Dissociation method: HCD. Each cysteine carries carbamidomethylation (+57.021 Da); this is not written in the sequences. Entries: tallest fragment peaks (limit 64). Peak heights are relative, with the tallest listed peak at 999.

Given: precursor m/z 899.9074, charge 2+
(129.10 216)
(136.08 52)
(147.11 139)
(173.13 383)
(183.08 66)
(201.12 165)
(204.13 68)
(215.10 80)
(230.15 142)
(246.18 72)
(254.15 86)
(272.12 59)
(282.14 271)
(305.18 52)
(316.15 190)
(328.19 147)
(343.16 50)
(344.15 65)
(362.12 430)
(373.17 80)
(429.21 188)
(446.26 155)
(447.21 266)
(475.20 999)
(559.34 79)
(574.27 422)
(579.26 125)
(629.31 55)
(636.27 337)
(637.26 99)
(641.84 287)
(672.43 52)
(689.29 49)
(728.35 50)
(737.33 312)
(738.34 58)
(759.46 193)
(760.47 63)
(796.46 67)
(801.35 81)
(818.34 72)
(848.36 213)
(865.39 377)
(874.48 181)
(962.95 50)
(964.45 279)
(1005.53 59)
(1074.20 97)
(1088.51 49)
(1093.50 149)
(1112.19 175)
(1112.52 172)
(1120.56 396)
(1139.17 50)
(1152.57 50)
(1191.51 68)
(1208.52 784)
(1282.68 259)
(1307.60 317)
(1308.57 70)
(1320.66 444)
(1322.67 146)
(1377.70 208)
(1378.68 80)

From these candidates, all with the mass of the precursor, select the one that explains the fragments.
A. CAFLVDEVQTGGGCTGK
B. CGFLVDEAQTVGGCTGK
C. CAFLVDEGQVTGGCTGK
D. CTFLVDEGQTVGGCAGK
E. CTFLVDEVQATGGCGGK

The answer is CAFLVDEVQTGGGCTGK, option A.

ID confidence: almost certain, 99%
Peak assignments:
- 147.11: y1
- 204.13: y2
- 305.18: y3
- 579.26: y6
- 636.27: y7
- 737.33: y8
- 865.39: y9
- 964.45: y10
- 1093.50: y11
- 1208.52: y12
- 1307.60: y13
- 129.10: y1-H2O
- 848.36: y9-NH3
- 328.19: int LVD
- 344.15: int VDE